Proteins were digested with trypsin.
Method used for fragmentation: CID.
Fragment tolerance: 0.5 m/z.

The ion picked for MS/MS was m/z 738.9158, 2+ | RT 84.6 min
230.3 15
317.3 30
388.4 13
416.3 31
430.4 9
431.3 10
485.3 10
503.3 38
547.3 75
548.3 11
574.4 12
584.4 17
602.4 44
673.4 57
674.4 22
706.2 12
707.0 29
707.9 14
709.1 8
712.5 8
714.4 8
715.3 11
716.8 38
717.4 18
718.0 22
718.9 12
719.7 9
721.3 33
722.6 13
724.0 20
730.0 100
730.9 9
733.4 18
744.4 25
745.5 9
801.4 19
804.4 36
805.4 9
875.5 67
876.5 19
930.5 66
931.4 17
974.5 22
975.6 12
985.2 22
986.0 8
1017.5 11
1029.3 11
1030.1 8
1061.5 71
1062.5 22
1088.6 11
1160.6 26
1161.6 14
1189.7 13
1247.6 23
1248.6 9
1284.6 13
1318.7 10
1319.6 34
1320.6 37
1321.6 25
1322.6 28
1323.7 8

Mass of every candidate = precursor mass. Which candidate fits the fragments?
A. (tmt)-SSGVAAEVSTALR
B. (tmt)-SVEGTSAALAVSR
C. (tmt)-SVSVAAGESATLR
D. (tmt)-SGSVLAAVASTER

Answer: C, (tmt)-SVSVAAGESATLR.

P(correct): 0.99
Fragment annotation: 547.3: y5, 733.4: y7, 804.4: y8, 875.5: y9, 974.5: y10, 1061.5: y11, 1160.6: y12, 317.3: b1, 416.3: b2, 503.3: b3, 602.4: b4, 673.4: b5, 744.4: b6, 801.4: b7, 930.5: b8, 1017.5: b9, 1088.6: b10, 1189.7: b11, 485.3: b3-H2O, 584.4: b4-H2O, 388.4: a2, 574.4: a4, 730.0: p-H2O^2, 548.3: y5 M+1, 674.4: b5 M+1, 745.5: b6 M+1, 805.4: y8 M+1, 876.5: y9 M+1, 931.4: b8 M+1, 975.6: y10 M+1, 1062.5: y11 M+1, 1161.6: y12 M+1